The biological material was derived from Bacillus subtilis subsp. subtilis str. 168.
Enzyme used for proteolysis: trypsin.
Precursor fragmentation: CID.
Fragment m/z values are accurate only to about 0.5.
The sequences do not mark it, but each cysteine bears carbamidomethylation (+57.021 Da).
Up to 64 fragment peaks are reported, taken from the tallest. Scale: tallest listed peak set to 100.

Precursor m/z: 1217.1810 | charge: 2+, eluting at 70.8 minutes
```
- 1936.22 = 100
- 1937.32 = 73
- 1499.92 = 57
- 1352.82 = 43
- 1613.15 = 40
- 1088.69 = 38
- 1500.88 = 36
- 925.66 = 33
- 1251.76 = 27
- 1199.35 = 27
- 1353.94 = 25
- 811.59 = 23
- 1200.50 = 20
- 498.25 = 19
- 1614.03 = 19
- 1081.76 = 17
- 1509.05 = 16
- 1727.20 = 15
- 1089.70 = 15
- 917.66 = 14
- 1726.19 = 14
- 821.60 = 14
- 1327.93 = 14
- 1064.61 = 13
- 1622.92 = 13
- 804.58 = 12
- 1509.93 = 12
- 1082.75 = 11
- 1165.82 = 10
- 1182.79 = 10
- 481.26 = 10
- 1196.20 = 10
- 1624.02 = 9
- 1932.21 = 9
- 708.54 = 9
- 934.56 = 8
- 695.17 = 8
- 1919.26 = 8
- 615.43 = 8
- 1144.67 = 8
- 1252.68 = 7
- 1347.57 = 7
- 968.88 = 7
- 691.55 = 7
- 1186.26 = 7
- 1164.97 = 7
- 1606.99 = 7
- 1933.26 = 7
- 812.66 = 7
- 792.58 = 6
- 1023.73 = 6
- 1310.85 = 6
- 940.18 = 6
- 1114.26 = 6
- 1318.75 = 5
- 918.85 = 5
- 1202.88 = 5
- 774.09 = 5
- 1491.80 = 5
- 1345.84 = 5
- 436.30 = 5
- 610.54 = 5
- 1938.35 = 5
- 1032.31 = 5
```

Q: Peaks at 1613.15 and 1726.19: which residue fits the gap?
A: The gap amounts to 113.04; the matching residue is leucine or isoleucine (L/I) at residue mass 113.08.

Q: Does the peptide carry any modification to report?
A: No, there is none to report.

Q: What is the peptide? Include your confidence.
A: NGVNIPIILFTYYNPVLQLNK 99%

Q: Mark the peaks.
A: 481.26: b5-NH3, 498.25: b5, 615.43: y5, 691.55: b7-NH3, 708.54: b7, 804.58: b8-NH3, 811.59: y7, 812.66: y7 isotope, 821.60: b8, 917.66: b9-NH3, 918.85: b9-NH3 isotope, 925.66: y8, 934.56: b9, 968.88: y16++, 1081.76: b10, 1082.75: b10 isotope, 1088.69: y9, 1089.70: y9 isotope, 1165.82: b11-NH3, 1182.79: b11, 1251.76: y10, 1252.68: y10 isotope, 1327.93: b12-H2O, 1345.84: b12, 1352.82: y11, 1353.94: y11 isotope, 1491.80: b13-NH3, 1499.92: y12, 1500.88: y12 isotope, 1509.05: b13, 1509.93: b13 isotope, 1613.15: y13, 1614.03: y13 isotope, 1622.92: b14, 1624.02: b14 isotope, 1726.19: y14, 1727.20: y14 isotope, 1919.26: y16-NH3, 1932.21: b17, 1933.26: b17 isotope, 1936.22: y16, 1937.32: y16 isotope

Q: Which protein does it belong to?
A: Tryptophan synthase alpha chain (trpA, P07601), residues 85 to 105.

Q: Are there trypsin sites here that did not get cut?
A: None were missed.

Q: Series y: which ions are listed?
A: y5, y7, y8, y9, y10, y11, y12, y13, y14 and y16.